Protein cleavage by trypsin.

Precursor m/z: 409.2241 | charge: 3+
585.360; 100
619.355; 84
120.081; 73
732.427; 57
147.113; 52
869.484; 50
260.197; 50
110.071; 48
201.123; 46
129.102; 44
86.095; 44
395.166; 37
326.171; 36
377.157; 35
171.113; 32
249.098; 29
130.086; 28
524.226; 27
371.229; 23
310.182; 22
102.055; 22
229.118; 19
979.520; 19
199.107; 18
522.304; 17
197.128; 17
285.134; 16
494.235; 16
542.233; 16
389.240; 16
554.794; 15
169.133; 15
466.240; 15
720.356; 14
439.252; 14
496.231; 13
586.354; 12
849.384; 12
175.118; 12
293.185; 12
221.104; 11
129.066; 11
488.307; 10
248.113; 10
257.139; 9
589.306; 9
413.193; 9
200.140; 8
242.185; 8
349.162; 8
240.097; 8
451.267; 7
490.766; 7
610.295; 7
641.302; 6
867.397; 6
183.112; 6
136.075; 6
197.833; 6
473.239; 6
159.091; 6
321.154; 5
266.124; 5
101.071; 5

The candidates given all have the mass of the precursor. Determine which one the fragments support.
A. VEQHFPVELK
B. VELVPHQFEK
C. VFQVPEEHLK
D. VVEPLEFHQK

A fits best. Matches (b and y ions) = 12 for A, 2 for B, 3 for C and 1 for D.

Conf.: 0.99
Annotated peaks: 585.36 = y5, 120.08 = Imm-F, 732.43 = y6, 147.11 = y1, 869.48 = y7, 260.20 = y2, 110.07 = Imm-H, 201.12 = a2, 129.10 = y1-H2O, 86.10 = Imm-L/I, 395.17 = int EQH, 326.17 = int PVE, 377.16 = int EQH-H2O, 130.09 = y1-NH3, 371.23 = y3-H2O, 102.06 = Imm-E, 229.12 = b2, 197.13 = int PV, 285.13 = int HF, 494.24 = b4, 542.23 = int EQHF, 389.24 = y3, 554.79 = y9-H2O 2+, 169.13 = int PV-CO, 466.24 = a4, 439.25 = int PVEL, 293.19 = y5 2+, 488.31 = y4, 257.14 = int HF-CO, 413.19 = int QHF, 242.19 = y2-H2O, 490.77 = y8-NH3 2+, 641.30 = b5, 473.24 = int FPVE, 321.15 = b5 2+, 266.12 = int QH, 101.07 = Imm-Q